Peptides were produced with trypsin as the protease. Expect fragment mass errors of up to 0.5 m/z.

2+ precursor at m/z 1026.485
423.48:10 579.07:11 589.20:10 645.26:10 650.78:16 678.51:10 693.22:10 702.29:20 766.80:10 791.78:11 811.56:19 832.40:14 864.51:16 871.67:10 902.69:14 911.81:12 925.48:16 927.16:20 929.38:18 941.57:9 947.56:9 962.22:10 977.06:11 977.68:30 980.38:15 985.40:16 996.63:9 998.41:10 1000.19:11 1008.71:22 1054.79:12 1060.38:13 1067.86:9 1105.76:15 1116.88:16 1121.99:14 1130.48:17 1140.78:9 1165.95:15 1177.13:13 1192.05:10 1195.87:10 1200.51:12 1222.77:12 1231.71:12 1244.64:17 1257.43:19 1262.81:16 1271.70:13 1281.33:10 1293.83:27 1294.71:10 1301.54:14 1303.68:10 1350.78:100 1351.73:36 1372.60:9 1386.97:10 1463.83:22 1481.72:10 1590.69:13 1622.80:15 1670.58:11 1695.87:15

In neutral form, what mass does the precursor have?
Take the m/z, subtract 1.00728, multiply what remains by 2, and you get 2050.955 Da.

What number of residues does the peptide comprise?
It contains 20 residues.

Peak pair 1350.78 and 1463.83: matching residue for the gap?
Gap 113.05: leucine or isoleucine (L/I), residue mass 113.08.

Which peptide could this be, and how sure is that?
1. DDEASAIGGMQLDASFSPIK (0.99)

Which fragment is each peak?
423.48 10 unassigned
579.07 11 unassigned
589.20 10 b6
645.26 10 unassigned
650.78 16 unassigned
678.51 10 y6
693.22 10 unassigned
702.29 20 b7
766.80 10 unassigned
791.78 11 unassigned
811.56 19 y16 2+
832.40 14 unassigned
864.51 16 y8
871.67 10 unassigned
902.69 14 unassigned
911.81 12 y18 2+
925.48 16 unassigned
927.16 20 unassigned
929.38 18 unassigned
941.57 9 unassigned
947.56 9 b10
962.22 10 unassigned
977.06 11 unassigned
977.68 30 y9
980.38 15 unassigned
985.40 16 unassigned
996.63 9 unassigned
998.41 10 unassigned
1000.19 11 unassigned
1008.71 22 unassigned
1054.79 12 unassigned
1060.38 13 unassigned
1067.86 9 unassigned
1105.76 15 y10
1116.88 16 unassigned
1121.99 14 unassigned
1130.48 17 unassigned
1140.78 9 unassigned
1165.95 15 unassigned
1177.13 13 unassigned
1192.05 10 unassigned
1195.87 10 unassigned
1200.51 12 unassigned
1222.77 12 unassigned
1231.71 12 unassigned
1244.64 17 unassigned
1257.43 19 unassigned
1262.81 16 unassigned
1271.70 13 unassigned
1281.33 10 unassigned
1293.83 27 y12
1294.71 10 y12 M+1
1301.54 14 unassigned
1303.68 10 b13
1350.78 100 y13
1351.73 36 y13 M+1
1372.60 9 unassigned
1386.97 10 unassigned
1463.83 22 y14
1481.72 10 unassigned
1590.69 13 b16-H2O
1622.80 15 unassigned
1670.58 11 unassigned
1695.87 15 b17

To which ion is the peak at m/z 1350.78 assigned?
The identity of the m/z 1350.78 peak is y13: the last 13 residues (GGMQLDASFSPIK), charge 1+.